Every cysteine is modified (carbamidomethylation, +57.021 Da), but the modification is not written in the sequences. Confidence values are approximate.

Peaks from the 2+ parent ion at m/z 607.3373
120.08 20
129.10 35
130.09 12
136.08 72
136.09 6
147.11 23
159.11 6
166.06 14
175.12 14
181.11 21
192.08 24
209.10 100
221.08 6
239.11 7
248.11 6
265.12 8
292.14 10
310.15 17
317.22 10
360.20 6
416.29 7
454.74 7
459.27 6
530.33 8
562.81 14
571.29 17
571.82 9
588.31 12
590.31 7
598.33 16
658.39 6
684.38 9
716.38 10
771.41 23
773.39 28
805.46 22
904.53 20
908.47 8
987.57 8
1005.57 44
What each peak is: 147.11 = y1 +K, 317.22 = y3 +GL, 416.29 = y4 +V, 530.33 = y5 +N, 658.39 = y6 +Q, 805.46 = y7 +F, 904.53 = y8 +V, 1005.57 = y9 +T, 571.82 = y10^2+ +H, 209.10 = b2 +AH, 310.15 = b3 +T, 129.10 = y1-18, 130.09 = y1-17, 987.57 = y9-18, 562.81 = y10-18^2+, 292.14 = b3-18, 181.11 = a2, 598.33 = precursor-18^2+, 239.11 = HT internal, 120.08 = Imm-F
Proposed sequence: AHTVFQNVGLK
Reliability: firm, 99%
Elemental formula: C55H88N16O15
Calculated mass: 1212.6615 Da
Error: -1.2 ppm
Share of listed intensity explained: 59%
Bonds covered: 9 of 10
Termini: one end was not made by the enzyme

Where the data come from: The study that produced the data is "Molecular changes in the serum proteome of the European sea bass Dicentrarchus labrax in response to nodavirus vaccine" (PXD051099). This sample is of Dicentrarchus labrax origin. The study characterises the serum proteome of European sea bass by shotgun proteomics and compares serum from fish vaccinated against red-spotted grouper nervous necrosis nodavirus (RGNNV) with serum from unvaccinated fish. Experimental condition: material: blood serum. The protease used was trypsin. Analysis was carried out on Orbitrap Exploris 480.